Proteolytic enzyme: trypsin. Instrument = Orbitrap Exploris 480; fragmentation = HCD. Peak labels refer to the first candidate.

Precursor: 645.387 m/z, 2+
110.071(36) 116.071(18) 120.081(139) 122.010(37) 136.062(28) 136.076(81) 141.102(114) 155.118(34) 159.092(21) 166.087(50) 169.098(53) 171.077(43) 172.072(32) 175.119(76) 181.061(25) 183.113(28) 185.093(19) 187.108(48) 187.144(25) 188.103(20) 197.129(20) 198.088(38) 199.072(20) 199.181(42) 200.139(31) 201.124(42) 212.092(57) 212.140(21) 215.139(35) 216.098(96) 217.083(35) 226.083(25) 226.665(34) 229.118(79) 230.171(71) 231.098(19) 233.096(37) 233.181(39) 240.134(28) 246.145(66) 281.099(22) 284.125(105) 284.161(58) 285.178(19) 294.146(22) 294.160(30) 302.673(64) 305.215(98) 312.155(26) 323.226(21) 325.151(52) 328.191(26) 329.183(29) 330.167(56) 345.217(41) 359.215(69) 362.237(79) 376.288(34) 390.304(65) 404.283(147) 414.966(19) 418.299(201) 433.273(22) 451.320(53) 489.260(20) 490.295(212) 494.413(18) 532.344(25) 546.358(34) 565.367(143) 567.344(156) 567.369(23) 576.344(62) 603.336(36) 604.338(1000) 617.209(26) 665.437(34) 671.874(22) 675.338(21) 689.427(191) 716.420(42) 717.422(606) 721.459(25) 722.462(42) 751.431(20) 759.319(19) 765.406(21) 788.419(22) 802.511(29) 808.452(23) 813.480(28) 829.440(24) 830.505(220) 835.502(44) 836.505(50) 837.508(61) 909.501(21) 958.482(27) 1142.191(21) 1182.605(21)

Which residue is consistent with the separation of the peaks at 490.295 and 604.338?
Subtraction gives 114.043, which matches the residue mass of asparagine (N) (114.043).

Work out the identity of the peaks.
y2 (246.145), b1 (362.237), b2 (490.295), b3 (604.338), b4 (717.422), b5 (830.505), y2-NH3 (229.118), y3-H2O (329.183), y3-NH3 (330.167), b5-NH3 (813.480), a3 (576.344), a4 (689.427), a5 (802.511), cleaved tag (305.215)

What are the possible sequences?
(+304.21)-GQNLLLTNL - confident, 99%

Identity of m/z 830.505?
The peak at m/z 830.505 comes from b5, that is, the first 5 residues (GQNLL), charge 1+.

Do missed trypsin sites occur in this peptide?
None were missed.